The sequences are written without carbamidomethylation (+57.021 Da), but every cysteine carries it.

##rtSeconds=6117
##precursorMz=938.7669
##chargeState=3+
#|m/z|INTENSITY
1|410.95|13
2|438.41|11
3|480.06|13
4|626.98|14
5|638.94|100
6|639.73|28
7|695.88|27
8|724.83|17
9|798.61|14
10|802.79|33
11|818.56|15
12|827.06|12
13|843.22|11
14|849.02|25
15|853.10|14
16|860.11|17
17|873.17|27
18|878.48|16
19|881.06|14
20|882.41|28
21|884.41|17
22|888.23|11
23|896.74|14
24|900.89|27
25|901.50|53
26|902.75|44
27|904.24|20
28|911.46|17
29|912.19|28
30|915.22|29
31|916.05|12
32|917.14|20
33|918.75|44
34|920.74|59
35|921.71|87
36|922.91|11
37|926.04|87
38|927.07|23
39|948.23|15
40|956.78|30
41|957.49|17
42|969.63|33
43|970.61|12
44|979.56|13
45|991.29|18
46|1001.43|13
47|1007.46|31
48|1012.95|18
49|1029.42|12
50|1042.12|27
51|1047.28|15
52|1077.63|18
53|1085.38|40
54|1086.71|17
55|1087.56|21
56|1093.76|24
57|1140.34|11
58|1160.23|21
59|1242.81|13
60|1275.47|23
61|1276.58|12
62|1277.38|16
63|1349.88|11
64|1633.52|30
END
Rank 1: (pyro)-QLGESFSGIYCSLLPLGCWSADSQR [fairly confident, 90%]
Molecular formula: C123H184N32O40S2 | Theoretical neutral mass: 2813.2789 Da | Error: -0.0 ppm | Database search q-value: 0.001 | Stretches of unproven order: Q1-F6, G8-I9, Y10-L14, L16-R25
Assigned peaks: 638.94 y11²⁺ | 818.56 b15²⁺ | 884.41 b9-H2O | 956.78 y16²⁺ | 1042.12 y18²⁺ | 1085.38 y19²⁺

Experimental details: Peptides were produced with trypsin as the protease. The peptide ions were fragmented by CID. Fragment tolerance: 0.5 m/z.